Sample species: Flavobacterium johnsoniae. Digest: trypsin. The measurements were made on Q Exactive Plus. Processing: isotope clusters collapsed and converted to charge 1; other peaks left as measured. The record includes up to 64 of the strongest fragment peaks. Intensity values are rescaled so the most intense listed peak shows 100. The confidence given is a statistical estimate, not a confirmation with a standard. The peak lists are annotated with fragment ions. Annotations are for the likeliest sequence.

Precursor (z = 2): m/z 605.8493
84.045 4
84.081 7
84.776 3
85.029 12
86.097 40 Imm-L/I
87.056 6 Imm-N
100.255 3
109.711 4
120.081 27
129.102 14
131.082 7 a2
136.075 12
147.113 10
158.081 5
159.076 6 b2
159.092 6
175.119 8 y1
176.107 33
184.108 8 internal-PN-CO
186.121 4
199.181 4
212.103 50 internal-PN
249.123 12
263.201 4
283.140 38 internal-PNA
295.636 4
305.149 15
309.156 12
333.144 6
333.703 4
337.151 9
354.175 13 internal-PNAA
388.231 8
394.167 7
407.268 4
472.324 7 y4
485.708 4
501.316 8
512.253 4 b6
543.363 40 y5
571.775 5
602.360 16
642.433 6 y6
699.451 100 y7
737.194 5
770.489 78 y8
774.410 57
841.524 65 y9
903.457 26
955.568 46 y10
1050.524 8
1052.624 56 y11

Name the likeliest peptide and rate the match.
ASPNAAGVAALIR [99%]